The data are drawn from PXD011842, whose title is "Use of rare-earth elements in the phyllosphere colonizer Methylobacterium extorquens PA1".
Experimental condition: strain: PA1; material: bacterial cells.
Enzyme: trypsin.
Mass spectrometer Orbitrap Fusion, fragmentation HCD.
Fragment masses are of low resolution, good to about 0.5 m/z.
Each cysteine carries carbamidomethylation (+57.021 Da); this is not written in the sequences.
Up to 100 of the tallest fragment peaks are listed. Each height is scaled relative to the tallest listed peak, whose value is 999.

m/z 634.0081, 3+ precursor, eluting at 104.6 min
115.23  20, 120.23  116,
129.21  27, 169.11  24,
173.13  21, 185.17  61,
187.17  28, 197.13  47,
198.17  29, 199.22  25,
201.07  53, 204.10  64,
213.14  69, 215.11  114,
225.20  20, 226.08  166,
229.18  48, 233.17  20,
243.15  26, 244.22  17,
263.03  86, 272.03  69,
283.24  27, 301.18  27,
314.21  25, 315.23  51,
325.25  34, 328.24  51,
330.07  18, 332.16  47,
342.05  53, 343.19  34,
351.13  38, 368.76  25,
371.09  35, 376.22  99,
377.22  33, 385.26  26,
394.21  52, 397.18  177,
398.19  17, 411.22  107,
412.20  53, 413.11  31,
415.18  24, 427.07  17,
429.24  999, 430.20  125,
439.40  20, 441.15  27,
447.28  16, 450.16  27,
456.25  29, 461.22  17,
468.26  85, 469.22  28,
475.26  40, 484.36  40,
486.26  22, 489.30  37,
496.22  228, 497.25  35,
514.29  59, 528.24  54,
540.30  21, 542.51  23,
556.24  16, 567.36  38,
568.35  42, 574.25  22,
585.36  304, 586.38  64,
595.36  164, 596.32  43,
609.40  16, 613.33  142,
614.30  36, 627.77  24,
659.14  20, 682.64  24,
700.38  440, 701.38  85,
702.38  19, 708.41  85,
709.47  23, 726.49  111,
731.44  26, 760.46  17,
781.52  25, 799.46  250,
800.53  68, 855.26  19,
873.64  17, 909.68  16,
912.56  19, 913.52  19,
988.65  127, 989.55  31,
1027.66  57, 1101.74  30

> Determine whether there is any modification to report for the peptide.
Modifications to report: none.

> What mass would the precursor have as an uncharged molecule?
By the relation M = (m/z − 1.00728) × 3, M is 1899.002 Da.

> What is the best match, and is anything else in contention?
{"ELGDVVLFDIVDGVPQGK": "99%"}

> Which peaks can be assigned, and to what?
m/z 120.23: imm. F
m/z 187.17: y2-NH3
m/z 204.10: y2
m/z 215.11: a2 or y4++
m/z 243.15: b2
m/z 314.21: y3-H2O
m/z 315.23: y3-NH3
m/z 332.16: y3
m/z 397.18: b4-H2O
m/z 398.19: b4-H2O isotope
m/z 411.22: y4-H2O
m/z 415.18: b4
m/z 429.24: y4
m/z 430.20: y4 isotope
m/z 496.22: b5-H2O
m/z 497.25: b5-H2O isotope
m/z 528.24: y5
m/z 567.36: y6-H2O
m/z 568.35: y6-NH3
m/z 585.36: y6
m/z 586.38: y6 isotope
m/z 595.36: b6-H2O
m/z 596.32: b6-H2O isotope
m/z 613.33: b6
m/z 614.30: b6 isotope
m/z 700.38: y7
m/z 701.38: y7 isotope
m/z 708.41: b7-H2O
m/z 709.47: b7-H2O isotope
m/z 726.49: b7
m/z 799.46: y8
m/z 800.53: y8 isotope
m/z 912.56: y9
m/z 988.65: b9
m/z 989.55: b9 isotope
m/z 1027.66: y10
m/z 1101.74: b10

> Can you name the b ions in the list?
b2, b4, b6, b7, b9 and b10.